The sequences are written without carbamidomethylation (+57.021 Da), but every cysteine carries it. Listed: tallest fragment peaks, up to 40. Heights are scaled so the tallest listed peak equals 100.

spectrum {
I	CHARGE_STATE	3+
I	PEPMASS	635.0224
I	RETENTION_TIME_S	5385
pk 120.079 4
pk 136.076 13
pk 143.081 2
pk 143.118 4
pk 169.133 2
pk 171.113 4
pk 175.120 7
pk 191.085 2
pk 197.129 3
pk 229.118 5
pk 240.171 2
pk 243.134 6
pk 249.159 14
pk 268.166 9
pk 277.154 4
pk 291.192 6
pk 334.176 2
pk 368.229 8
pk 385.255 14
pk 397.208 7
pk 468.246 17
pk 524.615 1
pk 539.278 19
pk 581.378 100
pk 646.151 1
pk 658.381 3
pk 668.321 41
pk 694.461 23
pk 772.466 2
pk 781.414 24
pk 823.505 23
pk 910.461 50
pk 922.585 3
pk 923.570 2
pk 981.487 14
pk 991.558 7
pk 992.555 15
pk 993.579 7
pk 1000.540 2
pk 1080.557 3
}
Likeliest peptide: (+26)-LQEAAELEAVELPVPIR 90%
Theoretical neutral mass: 1902.0462 Da
Explained intensity: 83%
Bonds covered: 13 of 16
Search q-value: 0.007
Observed mass: 1902.045 Da
Peak identities: 143.081 (AA internal), 143.118 (AV-CO internal), 169.133 (PV-CO internal), 171.113 (AV internal), 175.120 (y1), 197.129 (PV internal), 229.118 (VE internal), 240.171 (a2), 243.134 (EL internal), 268.166 (b2), 291.192 (y5(2+)), 368.229 (y3-NH3), 385.255 (y3), 397.208 (b3), 468.246 (b4), 539.278 (b5), 581.378 (y5), 668.321 (b6), 694.461 (y6), 781.414 (b7), 823.505 (y7), 910.461 (b8), 922.585 (y8), 981.487 (b9), 1080.557 (b10)

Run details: The protease used was trypsin. The experiment used Q Exactive as its mass spectrometer.